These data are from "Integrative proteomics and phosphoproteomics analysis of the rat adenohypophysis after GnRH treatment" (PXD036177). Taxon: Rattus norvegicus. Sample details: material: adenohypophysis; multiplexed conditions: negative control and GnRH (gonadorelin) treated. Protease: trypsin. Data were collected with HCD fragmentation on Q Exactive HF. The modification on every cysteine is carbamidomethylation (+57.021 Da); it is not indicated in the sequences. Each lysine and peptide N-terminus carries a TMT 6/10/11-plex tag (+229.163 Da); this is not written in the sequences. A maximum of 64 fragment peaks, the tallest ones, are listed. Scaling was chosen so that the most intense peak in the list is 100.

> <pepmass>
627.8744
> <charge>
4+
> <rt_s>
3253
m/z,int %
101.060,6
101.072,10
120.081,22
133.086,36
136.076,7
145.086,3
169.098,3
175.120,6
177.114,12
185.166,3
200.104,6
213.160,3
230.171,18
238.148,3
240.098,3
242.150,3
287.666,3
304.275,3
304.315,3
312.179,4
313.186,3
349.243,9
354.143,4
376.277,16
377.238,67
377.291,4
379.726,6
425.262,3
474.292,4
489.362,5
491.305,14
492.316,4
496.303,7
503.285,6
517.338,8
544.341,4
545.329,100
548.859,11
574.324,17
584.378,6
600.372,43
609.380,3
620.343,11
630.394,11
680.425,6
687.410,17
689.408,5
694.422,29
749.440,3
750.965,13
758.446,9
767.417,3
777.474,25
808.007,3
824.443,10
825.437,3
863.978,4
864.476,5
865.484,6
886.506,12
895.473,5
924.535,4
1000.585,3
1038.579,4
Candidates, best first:
- LKPEGLYQLLAGFEDK (99%)
Modifications: only the fixed ones; Elemental formula: C109[13C]12H193N22[15N]3O31; Intensity explained: 27%; Bonds covered: 11 of 15; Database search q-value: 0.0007; Protein: Inosine triphosphate pyrophosphatase (Itpa, D3ZW55); Position in protein: 95-110; Organism: Rattus norvegicus; Measured neutral mass: 2507.468 Da; Order not shown by the fragments: L1-G5
Ions assigned: 376.28 [y1+]; 491.31 [y2+]; 620.34 [y3+]; 767.42 [y4+]; 824.44 [y5+]; 895.47 [y6+]; 492.32 [b5++]; 548.86 [b6++]; 630.39 [b7++]; 694.42 [b8++]; 750.97 [b9++]; 1000.59 [b14-H2O++]; 242.15 [int LAG]; 101.07 [Q immonium]; 120.08 [F immonium]; 136.08 [Y immonium]; 230.17 [intact tag]
Likely co-fragmented peptide: CIALAQLLVEQNFPAIAIHR, 4+, precursor 627.36. Ions: 175.12 [y1+]; 312.18 [y2+]; 425.26 [y3+]; 496.30 [y4+]; 503.29 [b2+]; 574.32 [b3+]; 609.38 [y5+]; 680.43 [y6+]; 687.41 [b4+]; 758.45 [b5+]; 777.47 [y7+]; 886.51 [b6+]